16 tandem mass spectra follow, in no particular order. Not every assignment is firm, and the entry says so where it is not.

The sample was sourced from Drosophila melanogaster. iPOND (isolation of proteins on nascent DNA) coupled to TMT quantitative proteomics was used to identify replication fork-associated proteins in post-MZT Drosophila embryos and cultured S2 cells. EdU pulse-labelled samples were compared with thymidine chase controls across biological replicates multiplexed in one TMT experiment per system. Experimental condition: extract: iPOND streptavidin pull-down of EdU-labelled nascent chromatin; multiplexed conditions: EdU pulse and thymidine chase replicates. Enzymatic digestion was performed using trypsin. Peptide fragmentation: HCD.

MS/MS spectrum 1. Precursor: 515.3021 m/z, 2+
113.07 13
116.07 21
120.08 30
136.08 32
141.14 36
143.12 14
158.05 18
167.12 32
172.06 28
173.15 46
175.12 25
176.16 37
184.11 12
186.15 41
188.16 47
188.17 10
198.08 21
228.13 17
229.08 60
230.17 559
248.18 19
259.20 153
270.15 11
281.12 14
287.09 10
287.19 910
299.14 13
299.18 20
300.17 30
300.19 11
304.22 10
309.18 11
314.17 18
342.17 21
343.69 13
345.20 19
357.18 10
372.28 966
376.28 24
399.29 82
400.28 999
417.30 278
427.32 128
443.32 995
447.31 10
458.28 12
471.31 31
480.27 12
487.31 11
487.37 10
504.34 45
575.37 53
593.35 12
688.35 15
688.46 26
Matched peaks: nothing assigned
Best candidate: none found

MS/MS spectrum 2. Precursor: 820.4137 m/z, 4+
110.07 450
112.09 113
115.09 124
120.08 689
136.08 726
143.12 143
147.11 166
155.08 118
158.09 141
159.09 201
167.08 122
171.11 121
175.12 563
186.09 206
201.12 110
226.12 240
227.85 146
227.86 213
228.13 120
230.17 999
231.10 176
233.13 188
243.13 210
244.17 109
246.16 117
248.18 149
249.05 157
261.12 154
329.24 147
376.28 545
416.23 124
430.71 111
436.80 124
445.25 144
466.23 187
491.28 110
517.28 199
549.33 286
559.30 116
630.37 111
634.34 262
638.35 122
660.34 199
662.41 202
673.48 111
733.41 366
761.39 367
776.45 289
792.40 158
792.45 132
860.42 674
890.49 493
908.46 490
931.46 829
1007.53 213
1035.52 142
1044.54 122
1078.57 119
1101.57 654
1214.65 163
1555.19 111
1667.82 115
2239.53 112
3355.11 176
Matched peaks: nothing assigned
Best candidate: unidentified

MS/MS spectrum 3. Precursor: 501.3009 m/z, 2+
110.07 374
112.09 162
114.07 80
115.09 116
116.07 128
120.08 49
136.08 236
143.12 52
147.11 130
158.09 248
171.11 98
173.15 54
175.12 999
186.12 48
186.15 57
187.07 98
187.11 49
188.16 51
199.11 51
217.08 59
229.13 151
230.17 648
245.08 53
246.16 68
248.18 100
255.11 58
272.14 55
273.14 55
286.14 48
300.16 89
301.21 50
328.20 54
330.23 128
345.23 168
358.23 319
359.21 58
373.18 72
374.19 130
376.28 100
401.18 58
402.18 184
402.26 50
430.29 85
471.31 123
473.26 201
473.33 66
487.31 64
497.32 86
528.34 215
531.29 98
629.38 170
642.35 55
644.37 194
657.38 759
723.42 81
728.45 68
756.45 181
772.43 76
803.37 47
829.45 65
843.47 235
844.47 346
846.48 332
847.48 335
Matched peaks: 175.12 is y1 | 246.16 is y2 | 345.23 is y3 | 531.29 is y5 | 644.37 is y6 | 358.23 is b1 | 471.31 is b2 | 528.34 is b3 | 657.38 is b4 | 756.45 is b5 | 158.09 is y1-NH3 | 229.13 is y2-NH3 | 328.20 is y3-NH3 | 330.23 is a1 | 629.38 is a4 | 728.45 is a5 | 286.14 is int(GEV) | 300.16 is int(LGE) | 112.09 is immonium R-NH3 | 230.17 is whole tag
Best candidate: [+229.1629]-QLGEVAR
Certainty: very likely
Calculated monoisotopic mass: 1000.5868 Da
Precursor mass error: +0.4 ppm

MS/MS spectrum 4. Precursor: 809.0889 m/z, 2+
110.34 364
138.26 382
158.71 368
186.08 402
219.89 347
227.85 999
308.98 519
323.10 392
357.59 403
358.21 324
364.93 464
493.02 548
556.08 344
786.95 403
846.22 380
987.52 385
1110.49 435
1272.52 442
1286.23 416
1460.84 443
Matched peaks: nothing assigned
Best candidate: unassigned

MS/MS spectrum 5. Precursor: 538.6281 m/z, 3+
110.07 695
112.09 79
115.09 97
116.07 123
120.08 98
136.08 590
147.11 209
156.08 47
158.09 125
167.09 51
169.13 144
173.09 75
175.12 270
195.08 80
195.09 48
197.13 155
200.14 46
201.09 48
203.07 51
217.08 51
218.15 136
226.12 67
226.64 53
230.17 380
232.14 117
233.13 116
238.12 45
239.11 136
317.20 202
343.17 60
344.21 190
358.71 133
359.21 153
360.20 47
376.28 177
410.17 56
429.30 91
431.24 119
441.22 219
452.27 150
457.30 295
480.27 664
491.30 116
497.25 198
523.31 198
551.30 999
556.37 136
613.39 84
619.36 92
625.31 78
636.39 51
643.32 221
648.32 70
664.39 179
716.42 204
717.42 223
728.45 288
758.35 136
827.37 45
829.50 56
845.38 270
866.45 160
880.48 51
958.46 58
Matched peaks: nothing assigned
Best candidate: no reliable match

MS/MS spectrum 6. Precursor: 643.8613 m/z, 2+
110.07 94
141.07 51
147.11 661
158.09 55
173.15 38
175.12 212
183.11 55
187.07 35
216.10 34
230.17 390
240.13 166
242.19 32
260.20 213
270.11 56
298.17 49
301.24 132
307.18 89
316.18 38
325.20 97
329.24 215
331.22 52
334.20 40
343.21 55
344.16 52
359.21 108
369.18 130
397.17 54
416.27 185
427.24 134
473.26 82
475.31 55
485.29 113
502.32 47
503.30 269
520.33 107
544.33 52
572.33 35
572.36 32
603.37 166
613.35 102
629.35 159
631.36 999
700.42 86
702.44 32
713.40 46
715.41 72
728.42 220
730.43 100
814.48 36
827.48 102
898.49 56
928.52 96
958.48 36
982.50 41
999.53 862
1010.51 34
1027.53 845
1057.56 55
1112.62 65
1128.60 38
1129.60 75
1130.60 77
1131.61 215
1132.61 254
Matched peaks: 175.12 is y1 | 715.41 is y7 | 814.48 is y8 | 928.52 is y9 | 359.21 is b1 | 473.26 is b2 | 572.33 is b3 | 629.35 is b4 | 728.42 is b5 | 827.48 is b6 | 1112.62 is b9 | 158.09 is y1-NH3 | 344.16 is y3-NH3 | 331.22 is a1 | 544.33 is a3 | 700.42 is a5 | 230.17 is whole tag
Best candidate: [+229.1629]-ENVGVVVGER
Certainty: likely

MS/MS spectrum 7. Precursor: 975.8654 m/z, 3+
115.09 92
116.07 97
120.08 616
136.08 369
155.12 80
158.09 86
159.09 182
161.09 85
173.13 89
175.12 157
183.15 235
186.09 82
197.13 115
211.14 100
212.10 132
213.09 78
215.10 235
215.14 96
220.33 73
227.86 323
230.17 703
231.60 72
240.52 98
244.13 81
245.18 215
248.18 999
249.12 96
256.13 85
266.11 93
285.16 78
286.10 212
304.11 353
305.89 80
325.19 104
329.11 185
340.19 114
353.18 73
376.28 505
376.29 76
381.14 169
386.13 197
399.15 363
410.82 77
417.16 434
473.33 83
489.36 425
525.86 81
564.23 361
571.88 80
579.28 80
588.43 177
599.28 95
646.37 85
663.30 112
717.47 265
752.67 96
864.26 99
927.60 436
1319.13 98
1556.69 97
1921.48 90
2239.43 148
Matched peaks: 376.28 is y1 | 489.36 is y2 | 245.18 is y2++ | 588.43 is y3 | 717.47 is y4 | 927.60 is y6 | 215.10 is b2 | 417.16 is b4 | 564.23 is b5 | 663.30 is b6 | 399.15 is b4-H2O | 244.13 is int(SVG) | 286.10 is int(TSD-H2O) | 304.11 is int(TSD) | 325.19 is int(NPI) | 340.19 is int(PIE) | 120.08 is immonium F | 230.17 is whole tag
Best candidate: [+42.0106]-ATSDFVLGGLASVGATFFTNPIEVIK[+229.1629]
Certainty: very likely
Calculated monoisotopic mass: 2924.5738 Da
Precursor mass error: +0.2 ppm
Taxon: Drosophila melanogaster

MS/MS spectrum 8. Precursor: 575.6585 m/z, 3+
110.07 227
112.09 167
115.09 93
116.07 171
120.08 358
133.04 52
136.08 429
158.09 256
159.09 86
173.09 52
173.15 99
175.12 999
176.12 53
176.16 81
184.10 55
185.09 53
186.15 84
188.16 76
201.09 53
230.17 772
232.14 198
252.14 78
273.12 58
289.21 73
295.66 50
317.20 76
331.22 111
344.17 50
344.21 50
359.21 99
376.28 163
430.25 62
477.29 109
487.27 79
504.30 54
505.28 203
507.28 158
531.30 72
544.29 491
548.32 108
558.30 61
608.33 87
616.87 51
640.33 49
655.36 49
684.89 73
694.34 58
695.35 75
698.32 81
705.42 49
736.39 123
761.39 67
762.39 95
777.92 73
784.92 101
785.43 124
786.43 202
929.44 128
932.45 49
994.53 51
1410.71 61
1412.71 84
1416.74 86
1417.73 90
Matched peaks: 175.12 is y1 | 359.21 is b1 | 430.25 is b2 | 531.30 is b3 | 761.39 is b5 | 158.09 is y1-NH3 | 273.12 is y2-NH3 | 331.22 is a1 | 112.09 is immonium R-NH3 | 120.08 is immonium F | 230.17 is whole tag
Best candidate: [+229.1629]-EATTELK[+229.1629]GFDR
Certainty: toss-up

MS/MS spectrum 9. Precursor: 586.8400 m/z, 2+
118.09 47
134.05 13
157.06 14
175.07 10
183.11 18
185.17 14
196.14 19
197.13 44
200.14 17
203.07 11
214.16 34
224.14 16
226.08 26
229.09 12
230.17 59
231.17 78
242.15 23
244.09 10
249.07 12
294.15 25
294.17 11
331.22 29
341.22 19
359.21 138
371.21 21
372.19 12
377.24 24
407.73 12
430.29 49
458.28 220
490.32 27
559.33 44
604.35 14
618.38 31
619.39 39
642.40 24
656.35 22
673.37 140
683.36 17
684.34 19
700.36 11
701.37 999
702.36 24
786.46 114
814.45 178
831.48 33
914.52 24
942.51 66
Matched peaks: 118.09 is y1 | 231.17 is y2 | 359.21 is b1 | 458.28 is b2 | 701.37 is b4 | 814.45 is b5 | 942.51 is b6 | 341.22 is y3-H2O | 683.36 is b4-H2O | 684.34 is b4-NH3 | 331.22 is a1 | 430.29 is a2 | 559.33 is a3 | 673.37 is a4 | 786.46 is a5 | 914.52 is a6 | 214.16 is int(IQ-CO) | 226.08 is int(EN-H2O) | 242.15 is int(IQ) | 244.09 is int(EN) | 230.17 is whole tag
Best candidate: [+229.1629]-EVENIQLV
Certainty: very likely
Calculated monoisotopic mass: 1171.6651 Da
Precursor mass error: +0.3 ppm

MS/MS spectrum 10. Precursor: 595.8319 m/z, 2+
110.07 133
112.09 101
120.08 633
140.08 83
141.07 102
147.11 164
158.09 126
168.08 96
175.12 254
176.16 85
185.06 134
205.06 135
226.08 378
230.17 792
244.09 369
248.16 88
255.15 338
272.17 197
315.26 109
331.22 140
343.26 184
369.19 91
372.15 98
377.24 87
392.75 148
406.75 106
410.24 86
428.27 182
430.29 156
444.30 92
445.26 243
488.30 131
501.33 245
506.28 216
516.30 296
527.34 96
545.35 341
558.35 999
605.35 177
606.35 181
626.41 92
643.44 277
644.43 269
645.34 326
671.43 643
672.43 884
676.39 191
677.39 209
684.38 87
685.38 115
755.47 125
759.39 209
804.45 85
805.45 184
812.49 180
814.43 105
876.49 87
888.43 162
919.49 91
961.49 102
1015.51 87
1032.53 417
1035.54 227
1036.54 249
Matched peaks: nothing assigned
Best candidate: no reliable match

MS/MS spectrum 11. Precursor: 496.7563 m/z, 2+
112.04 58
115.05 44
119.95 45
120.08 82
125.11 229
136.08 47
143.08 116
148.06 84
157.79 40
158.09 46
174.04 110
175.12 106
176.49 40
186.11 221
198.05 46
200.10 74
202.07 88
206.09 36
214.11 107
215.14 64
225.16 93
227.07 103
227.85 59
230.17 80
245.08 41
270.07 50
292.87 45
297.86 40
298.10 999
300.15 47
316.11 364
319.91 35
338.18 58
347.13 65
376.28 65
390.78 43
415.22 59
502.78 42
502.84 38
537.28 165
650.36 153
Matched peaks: nothing assigned
Best candidate: not identified

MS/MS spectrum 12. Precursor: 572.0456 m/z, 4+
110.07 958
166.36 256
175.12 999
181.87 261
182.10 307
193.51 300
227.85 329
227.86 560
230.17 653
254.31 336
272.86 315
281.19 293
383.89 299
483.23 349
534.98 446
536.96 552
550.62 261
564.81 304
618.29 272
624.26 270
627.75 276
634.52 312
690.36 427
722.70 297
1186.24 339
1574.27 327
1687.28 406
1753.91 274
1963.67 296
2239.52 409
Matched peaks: nothing assigned
Best candidate: not identified

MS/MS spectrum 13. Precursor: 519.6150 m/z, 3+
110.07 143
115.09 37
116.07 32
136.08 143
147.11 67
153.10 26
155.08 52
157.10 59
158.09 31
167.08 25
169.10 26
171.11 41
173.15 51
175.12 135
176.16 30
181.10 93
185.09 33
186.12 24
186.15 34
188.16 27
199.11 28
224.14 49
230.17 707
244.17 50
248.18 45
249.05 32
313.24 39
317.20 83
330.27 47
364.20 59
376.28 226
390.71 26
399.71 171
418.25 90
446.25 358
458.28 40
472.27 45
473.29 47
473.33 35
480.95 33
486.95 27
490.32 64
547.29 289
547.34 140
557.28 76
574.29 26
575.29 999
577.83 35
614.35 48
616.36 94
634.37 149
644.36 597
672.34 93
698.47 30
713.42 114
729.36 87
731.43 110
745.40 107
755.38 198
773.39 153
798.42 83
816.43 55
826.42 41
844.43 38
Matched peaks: nothing assigned
Best candidate: no peptide assigned

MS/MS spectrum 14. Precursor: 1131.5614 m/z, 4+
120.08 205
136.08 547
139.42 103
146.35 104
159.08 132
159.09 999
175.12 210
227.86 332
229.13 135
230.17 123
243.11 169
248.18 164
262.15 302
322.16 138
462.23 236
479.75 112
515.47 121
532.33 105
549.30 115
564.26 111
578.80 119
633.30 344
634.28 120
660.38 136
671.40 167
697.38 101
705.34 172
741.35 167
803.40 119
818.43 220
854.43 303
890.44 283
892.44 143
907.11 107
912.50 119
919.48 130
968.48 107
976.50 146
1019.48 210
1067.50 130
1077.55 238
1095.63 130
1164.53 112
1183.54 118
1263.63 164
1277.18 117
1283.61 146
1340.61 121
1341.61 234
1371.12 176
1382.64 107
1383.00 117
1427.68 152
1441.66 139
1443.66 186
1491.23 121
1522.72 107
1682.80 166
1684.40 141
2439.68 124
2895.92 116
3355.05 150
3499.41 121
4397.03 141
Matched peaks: nothing assigned
Best candidate: not identified

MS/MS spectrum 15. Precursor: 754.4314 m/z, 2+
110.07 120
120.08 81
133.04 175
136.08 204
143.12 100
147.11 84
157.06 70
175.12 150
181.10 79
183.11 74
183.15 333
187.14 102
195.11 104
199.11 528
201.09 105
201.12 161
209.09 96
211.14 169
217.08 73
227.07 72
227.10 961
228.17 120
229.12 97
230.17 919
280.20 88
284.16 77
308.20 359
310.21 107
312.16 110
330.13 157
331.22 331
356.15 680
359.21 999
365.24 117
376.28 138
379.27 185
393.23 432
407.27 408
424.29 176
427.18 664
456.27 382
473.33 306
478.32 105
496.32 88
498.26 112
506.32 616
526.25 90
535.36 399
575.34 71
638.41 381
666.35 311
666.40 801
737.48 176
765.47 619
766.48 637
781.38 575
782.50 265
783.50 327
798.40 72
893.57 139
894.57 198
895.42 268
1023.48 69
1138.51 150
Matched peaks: nothing assigned
Best candidate: no reliable match

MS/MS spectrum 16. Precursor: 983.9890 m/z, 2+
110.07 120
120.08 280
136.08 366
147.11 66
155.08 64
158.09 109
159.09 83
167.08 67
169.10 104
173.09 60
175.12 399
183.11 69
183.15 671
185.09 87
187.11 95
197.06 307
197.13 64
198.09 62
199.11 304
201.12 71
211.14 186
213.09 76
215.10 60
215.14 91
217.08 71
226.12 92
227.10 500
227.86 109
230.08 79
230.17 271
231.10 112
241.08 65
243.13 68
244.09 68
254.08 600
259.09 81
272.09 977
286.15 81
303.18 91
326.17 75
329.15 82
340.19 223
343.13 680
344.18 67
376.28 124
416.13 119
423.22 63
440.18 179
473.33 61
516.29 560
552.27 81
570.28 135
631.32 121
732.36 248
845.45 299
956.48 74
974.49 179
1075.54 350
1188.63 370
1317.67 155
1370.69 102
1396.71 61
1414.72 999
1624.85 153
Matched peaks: nothing assigned
Best candidate: unidentified